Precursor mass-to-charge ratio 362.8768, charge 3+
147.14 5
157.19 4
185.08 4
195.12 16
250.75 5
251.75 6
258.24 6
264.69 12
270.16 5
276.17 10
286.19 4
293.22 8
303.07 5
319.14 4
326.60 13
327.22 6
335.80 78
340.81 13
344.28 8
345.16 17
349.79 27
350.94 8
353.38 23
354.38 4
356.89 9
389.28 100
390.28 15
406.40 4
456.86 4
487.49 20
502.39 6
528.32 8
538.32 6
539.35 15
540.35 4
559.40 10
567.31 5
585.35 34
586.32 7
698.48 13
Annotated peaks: 147.14 y1 +K, 276.17 y2 +E, 389.28 y3 +I, 195.12 y3++, 502.39 y4 +I, 251.75 y4++, 559.40 y5 +G, 345.16 y6++ +E, 487.49 y8++ +RE, 270.16 b2 +IR, 528.32 b4 +EE, 264.69 b4++, 585.35 b5 +G, 293.22 b5++, 698.48 b6 +I, 349.79 b6++, 406.40 b7++ +I, 258.24 y2-H2O, 335.80 y6-H2O++, 567.31 b5-H2O, 340.81 b6-H2O++, 356.89 parent-H2O+++, 390.28 y3 13C, 586.32 b5 13C
Proposed peptides:
1. IREEGIIEK: 0.99
Modified residues: none; Elemental formula: C47H83N13O16; Monoisotopic mass: 1085.6081 Da; Precursor error: +0.5 ppm; Explained intensity: 79%; Cleavages seen: 8 of 8; Precursor neutral mass: 1085.609 Da; Order taken from the database: none

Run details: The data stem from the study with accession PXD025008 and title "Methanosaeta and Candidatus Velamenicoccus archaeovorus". The peptides come from proteins digested with trypsin. Data were collected with CID fragmentation on LTQ Orbitrap Velos. Fragment tolerance: 0.5 m/z.